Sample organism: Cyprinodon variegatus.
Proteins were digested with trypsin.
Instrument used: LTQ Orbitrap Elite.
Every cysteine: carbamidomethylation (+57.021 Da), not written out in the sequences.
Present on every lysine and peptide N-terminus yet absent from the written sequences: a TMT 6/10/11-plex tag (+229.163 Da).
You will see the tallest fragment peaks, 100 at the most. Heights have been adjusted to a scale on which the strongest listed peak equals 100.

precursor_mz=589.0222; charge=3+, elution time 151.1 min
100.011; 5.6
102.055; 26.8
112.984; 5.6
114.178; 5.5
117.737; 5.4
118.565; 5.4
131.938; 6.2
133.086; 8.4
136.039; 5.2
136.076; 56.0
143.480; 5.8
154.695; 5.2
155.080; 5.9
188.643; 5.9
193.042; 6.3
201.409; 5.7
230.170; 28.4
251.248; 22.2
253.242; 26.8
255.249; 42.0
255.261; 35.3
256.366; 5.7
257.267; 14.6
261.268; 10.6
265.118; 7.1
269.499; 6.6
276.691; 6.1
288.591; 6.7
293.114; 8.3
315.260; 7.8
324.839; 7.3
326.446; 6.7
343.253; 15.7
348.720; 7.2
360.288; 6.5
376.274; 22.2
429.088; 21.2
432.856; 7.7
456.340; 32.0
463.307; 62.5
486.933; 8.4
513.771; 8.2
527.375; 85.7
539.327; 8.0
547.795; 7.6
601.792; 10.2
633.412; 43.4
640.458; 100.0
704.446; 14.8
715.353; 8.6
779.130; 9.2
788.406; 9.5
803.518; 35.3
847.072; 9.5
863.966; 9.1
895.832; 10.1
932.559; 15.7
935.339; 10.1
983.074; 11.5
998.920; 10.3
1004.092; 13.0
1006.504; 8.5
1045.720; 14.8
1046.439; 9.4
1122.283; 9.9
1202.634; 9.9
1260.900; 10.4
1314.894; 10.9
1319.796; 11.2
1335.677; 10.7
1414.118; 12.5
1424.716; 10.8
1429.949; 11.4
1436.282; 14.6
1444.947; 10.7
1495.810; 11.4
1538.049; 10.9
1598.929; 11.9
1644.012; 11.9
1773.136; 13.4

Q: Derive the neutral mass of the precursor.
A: Mass (neutral) 1764.045 Da, computed as (m/z − 1.00728) × 3.

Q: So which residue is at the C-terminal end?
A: Lysine, symbol K.

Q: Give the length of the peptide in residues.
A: 12 residues.

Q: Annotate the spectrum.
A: y1 +K (376.274); y1++ (188.643); y2 +S (463.307); y4 +GI (633.412); y5 +A (704.446); b1 +L (343.253); b2 +I (456.340); b3 +A (527.375); b4 +L (640.458); b5 +Y (803.518); b6 +E (932.559); a1 (315.260); int(YE-CO) (265.118); int(YE) (293.114); E immonium (102.055); Y immonium (136.076); tag ion (230.170)

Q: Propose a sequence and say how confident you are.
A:
1) LIALYEEAGISK | 99%

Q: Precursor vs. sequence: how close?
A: Calculation gives m/z 589.0219, hence an error of +0.5 ppm.